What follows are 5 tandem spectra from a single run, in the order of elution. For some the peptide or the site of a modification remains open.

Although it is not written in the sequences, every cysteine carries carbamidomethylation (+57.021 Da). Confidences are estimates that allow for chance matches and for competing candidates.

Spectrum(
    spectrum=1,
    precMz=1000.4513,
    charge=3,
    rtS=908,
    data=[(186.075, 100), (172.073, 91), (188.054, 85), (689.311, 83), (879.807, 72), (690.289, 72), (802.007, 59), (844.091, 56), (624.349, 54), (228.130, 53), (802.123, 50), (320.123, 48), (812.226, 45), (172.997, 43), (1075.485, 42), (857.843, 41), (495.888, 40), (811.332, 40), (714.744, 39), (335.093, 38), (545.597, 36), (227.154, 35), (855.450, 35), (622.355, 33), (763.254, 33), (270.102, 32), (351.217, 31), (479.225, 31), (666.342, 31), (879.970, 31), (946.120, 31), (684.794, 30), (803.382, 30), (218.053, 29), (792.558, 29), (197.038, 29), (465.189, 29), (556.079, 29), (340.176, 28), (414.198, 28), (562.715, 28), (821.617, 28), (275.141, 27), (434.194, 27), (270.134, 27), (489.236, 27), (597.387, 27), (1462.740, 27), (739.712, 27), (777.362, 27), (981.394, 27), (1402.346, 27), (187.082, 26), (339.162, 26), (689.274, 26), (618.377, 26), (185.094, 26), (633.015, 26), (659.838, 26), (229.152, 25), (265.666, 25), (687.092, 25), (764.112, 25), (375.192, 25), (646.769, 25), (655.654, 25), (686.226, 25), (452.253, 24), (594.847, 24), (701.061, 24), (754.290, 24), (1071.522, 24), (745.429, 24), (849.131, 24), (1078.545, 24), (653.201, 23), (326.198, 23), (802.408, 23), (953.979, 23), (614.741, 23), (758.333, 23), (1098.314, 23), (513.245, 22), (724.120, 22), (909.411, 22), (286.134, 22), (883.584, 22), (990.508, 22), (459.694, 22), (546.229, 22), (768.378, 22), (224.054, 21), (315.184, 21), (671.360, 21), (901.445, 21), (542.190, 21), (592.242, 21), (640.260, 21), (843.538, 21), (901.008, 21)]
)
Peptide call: DAVQKEPVQDSCGCYSVSSVLPGCAER via the M+1 peak
Estimated probability: 85%
Other possibilities: something else - 15%
Modifications: only the fixed ones | Monoisotopic mass: 2997.3267 Da | Matched intensity: 10% | Backbone bonds with an ion: 10 of 26 | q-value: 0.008 | Measured neutral mass: 2998.332 Da (M+1 peak)
Fragment matches: 286.134 = b_3, 375.192 = y_3, 414.198 = b_4, 489.236 = b_9-H2O^2+, 592.242 = y_5, 671.360 = b_6, 689.311 = y_6, 768.378 = b_7, 802.408 = y_7, 901.445 = y_8, 1075.485 = y_10

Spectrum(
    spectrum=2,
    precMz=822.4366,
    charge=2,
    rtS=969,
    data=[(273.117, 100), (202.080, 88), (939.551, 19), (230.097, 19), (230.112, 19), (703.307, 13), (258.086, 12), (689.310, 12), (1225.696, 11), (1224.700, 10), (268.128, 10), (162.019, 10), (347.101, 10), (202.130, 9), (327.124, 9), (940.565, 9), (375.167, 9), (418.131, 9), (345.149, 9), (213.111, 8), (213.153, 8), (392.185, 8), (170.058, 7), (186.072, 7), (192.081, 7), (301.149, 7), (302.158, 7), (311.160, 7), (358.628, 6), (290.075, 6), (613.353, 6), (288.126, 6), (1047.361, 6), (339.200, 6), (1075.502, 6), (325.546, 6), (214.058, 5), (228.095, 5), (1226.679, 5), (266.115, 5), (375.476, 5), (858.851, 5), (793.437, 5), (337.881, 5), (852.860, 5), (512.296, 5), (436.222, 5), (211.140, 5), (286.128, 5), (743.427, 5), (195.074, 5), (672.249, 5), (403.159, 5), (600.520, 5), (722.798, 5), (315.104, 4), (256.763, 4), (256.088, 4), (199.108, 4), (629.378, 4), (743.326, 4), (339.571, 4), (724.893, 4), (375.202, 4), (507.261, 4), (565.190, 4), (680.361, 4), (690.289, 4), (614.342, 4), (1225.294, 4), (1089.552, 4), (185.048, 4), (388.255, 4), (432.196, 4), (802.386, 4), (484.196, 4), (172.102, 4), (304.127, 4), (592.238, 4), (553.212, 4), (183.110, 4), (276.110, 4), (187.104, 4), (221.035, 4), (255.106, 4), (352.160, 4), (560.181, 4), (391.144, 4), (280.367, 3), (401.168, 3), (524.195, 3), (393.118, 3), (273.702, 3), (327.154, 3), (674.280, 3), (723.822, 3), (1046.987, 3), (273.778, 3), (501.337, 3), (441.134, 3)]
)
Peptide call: SNAFPSTPVNQLQLK
Estimated probability: 99%
Modifications: none | Monoisotopic mass: 1642.8679 Da | Error: -5.6 ppm | Matched intensity: 38% | Backbone bonds with an ion: 9 of 14 | Measured neutral mass: 1642.859 Da
Fragment matches: 185.048 = b_2-NH3, 202.080 = b_2, 255.106 = b_3-H2O, 256.088 = b_3-NH3, 273.117 = b_3, 388.255 = y_3, 403.159 = b_4-NH3, 501.337 = y_4, 512.296 = y_9-NH3^2+, 629.378 = y_5, 680.361 = int PVNQLQ, 743.427 = y_6, 802.386 = b_8, 939.551 = y_8, 940.565 = y_8 iso1, 1224.700 = y_11, 1225.696 = y_11 iso1, 1226.679 = y_11 iso2

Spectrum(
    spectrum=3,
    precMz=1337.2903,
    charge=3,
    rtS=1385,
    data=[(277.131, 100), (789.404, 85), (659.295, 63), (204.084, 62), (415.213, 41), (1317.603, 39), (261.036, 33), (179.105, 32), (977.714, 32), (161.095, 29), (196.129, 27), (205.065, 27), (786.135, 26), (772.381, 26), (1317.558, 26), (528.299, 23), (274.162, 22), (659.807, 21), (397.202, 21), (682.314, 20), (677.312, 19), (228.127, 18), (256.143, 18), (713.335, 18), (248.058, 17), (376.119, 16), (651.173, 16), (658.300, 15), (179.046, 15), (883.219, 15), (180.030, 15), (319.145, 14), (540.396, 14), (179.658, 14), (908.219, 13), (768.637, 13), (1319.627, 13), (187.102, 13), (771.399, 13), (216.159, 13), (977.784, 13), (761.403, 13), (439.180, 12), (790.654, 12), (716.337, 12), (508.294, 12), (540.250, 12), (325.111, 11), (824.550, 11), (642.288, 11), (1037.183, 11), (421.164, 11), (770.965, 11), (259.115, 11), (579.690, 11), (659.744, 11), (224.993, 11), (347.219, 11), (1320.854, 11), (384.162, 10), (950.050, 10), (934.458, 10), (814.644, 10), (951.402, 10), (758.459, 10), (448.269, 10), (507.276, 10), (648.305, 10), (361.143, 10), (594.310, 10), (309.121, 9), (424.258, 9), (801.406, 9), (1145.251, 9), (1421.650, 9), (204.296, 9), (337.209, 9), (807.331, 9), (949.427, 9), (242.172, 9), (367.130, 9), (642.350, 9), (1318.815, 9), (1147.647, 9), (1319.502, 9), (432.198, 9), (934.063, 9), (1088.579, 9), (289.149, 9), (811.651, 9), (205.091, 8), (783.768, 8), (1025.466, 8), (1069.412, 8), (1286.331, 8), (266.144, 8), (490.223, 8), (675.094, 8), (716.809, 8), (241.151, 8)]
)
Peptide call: DISVIN[Deamidated]FPPAQISGGPYTMCSQLTLPAAECPEDTTVK via the M+1 peak
Estimated probability: 35%
Other possibilities: DISVINFPPAQISGGPYTMCSQLTLPAAECPEDTTVK via the M+2 peak - 15%; DISVINFPPAQISGGPYTMCSQ[Deamidated]LTLPAAECPEDTTVK via the M+1 peak - 5%; something else - 45%
Deamidation and a 13C precursor both add about 1 Da.
Measured neutral mass: 4008.849 Da (M+1 peak)
Fragment matches (first sequence): 266.144 = int PPA, 347.219 = y_3, 376.119 = int CSQ, 397.202 = b_4-H2O, 415.213 = b_4, 448.269 = y_4, 528.299 = b_5, 594.310 = int PPAQIS, 659.295 = y_12^2+, 659.807 = y_12^2+ iso1, 771.399 = y_7-H2O, 772.381 = b_7-H2O, 789.404 = y_7, 949.427 = y_8, 1317.603 = y_12

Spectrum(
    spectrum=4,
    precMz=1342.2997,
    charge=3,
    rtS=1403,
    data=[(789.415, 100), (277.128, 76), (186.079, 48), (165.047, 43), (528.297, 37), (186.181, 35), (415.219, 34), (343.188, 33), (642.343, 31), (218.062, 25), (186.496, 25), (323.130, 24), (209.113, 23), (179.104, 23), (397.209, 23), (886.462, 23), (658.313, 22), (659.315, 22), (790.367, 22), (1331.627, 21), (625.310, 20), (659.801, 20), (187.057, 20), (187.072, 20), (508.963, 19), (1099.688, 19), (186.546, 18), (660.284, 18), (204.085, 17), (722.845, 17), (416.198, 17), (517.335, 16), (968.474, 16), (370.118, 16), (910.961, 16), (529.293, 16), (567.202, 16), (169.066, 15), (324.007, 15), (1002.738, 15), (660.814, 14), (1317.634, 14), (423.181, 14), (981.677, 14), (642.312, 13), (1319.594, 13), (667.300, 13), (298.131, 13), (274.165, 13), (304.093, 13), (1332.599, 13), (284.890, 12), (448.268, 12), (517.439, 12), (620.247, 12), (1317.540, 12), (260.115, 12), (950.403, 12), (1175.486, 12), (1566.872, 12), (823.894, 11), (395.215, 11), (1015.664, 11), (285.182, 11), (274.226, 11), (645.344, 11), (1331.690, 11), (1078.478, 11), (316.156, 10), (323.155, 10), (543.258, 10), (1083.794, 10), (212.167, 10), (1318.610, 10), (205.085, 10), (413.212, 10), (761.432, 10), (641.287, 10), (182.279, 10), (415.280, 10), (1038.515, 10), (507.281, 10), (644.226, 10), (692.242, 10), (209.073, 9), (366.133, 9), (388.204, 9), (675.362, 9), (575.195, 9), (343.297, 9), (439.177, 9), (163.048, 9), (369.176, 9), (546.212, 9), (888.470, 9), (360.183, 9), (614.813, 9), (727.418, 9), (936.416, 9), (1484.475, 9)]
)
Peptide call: DISVINFPPAQISGGPYTM[Oxidation]CSQLTLPAAECPEDTTVK via the M+1 peak
Estimated probability: 75%
Other possibilities: something else - 25%
Measured neutral mass: 4023.877 Da (M+1 peak)
Fragment matches: 298.131 = b_3-H2O, 316.156 = b_3, 369.176 = int PAAE, 395.215 = y_7^2+, 397.209 = b_4-H2O, 413.212 = int FPPA, 415.219 = b_4, 448.268 = y_4, 528.297 = b_5, 529.293 = b_5 iso1, 625.310 = b_6-NH3, 642.343 = b_6, 659.315 = y_12^2+, 789.415 = b_7, 886.462 = b_8, 1078.478 = y_9, 1317.634 = y_12

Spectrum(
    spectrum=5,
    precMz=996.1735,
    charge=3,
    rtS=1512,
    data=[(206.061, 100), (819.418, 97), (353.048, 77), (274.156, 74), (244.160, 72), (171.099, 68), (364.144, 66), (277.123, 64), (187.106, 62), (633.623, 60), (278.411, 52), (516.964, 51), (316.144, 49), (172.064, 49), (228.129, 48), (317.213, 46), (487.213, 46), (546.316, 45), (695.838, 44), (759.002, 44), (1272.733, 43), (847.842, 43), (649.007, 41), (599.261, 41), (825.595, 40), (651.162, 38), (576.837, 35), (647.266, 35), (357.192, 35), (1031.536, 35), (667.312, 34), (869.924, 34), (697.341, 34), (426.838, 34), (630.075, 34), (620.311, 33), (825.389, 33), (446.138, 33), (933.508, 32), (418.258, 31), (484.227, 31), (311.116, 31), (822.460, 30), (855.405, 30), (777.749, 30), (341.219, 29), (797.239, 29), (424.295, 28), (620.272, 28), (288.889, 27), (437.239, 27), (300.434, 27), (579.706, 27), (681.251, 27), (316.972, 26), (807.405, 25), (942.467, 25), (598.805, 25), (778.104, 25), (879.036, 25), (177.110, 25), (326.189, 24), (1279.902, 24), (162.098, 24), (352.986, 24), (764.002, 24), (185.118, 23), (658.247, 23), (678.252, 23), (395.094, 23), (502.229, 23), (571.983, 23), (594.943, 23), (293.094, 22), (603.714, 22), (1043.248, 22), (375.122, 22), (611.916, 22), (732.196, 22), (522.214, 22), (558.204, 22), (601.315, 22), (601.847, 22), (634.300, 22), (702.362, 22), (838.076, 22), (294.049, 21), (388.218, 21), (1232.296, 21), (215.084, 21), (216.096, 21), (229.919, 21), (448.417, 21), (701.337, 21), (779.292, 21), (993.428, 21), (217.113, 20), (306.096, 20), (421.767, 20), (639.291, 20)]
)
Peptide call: DVTGNPLQFSQSLYFGTVVLGSEAGTAVK via the M+1 peak
Estimated probability: 85%
Other possibilities: something else - 15%
Modifications: none | Monoisotopic mass: 2984.5131 Da | Matched intensity: 15% | Backbone bonds with an ion: 9 of 28 | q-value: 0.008 | Measured neutral mass: 2985.499 Da (M+1 peak)
Fragment matches: 187.106 = a_2, 316.144 = b_3, 317.213 = y_3, 418.258 = y_4, 487.213 = b_5, 546.316 = y_6, 697.341 = b_7, 807.405 = b_8-H2O, 819.418 = y_9, 825.389 = b_8, 1031.536 = y_11

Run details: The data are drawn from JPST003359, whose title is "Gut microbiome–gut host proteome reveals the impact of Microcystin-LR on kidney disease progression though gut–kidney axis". Recorded for this sample: treatment: microcystin-LR. Proteins were subjected to digestion with trypsin.